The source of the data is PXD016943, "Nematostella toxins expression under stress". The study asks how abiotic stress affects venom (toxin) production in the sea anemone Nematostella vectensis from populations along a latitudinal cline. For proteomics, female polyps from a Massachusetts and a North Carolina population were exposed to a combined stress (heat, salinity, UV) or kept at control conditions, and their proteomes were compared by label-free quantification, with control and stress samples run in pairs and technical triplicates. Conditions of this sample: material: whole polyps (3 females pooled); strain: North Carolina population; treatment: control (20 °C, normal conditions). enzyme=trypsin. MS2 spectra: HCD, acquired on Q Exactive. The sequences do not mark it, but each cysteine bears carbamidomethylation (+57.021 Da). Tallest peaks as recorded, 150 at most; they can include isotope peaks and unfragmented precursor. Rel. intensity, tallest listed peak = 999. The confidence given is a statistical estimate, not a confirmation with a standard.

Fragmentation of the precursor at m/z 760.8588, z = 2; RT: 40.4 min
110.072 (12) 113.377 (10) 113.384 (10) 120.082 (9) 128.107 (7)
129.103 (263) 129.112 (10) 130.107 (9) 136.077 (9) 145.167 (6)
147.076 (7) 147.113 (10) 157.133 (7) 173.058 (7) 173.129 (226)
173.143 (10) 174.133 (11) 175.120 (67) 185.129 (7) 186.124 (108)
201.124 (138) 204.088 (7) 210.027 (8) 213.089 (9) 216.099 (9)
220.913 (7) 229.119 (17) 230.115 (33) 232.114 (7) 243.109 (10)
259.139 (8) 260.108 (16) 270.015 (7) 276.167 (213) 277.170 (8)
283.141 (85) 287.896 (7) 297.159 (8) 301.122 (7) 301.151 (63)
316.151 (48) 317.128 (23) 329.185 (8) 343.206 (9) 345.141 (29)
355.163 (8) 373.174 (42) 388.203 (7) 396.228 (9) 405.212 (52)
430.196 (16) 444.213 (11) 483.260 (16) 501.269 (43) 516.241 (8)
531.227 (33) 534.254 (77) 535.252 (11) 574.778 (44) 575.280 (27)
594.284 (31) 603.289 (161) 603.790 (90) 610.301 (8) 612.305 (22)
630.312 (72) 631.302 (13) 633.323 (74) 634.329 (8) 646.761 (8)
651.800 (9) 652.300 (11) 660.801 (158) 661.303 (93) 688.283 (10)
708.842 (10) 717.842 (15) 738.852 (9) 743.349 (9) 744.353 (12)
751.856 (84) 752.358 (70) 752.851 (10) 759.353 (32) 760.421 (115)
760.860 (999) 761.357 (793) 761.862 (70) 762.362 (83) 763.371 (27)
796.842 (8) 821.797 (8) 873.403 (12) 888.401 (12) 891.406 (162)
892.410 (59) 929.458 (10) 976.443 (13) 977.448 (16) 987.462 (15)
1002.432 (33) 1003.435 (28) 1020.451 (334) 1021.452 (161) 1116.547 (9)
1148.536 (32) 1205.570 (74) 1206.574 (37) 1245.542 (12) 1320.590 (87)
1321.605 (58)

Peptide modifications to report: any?
No modifications to list.

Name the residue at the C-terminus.
Residue: arginine (R).

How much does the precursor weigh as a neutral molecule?
The expression (m/z − 1.00728) × 2 evaluates to 1519.703 Da.

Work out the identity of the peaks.
  175.120 y1 +R
  276.167 y2 +T
  405.212 y3 +E
  534.254 y4 +E
  633.323 y5 +V
  891.406 y7 +EE
  1020.451 y8 +E
  1148.536 y9 +K
  574.778 y9 2+
  1205.570 y10 +G
  603.289 y10 2+
  1320.590 y11 +D
  660.801 y11 2+
  201.124 b2 +SL
  316.151 b3 +D
  373.174 b4 +G
  501.269 b5 +K
  630.312 b6 +E
  888.401 b8 +EE
  987.462 b9 +V
  1245.542 b11 +EE
  259.139 y2-NH3
  516.241 y4-H2O
  744.353 y6-H2O
  873.403 y7-H2O
  1002.432 y8-H2O
  594.284 y10-H2O 2+
  651.800 y11-H2O 2+
  355.163 b4-H2O
  483.260 b5-H2O
  612.305 b6-H2O
  173.129 a2
  751.856 precursor-H2O 2+
  760.860 precursor 2+
  173.058 DG internal
  186.124 GK internal
  229.119 LD internal
  301.151 DGK internal
  430.196 DGKE internal
  444.213 GKEE internal
  129.112 imm. R
  174.133 a2 isotope
  277.170 y2 isotope
  575.280 y9 2+ isotope
  603.790 y10 2+ isotope
  634.329 y5 isotope
  652.300 y11-H2O 2+ isotope
  661.303 y11 2+ isotope
  752.358 precursor-H2O 2+ isotope
  761.357 precursor 2+ isotope
  761.862 precursor 2+ 2nd isotope
  762.362 precursor 2+ 3rd isotope
  892.410 y7 isotope
  1003.435 y8-H2O isotope
  1021.452 y8 isotope
  1206.574 y10 isotope
  1321.605 y11 isotope

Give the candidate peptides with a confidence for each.
1. SLDGKEEEVEETR 0.90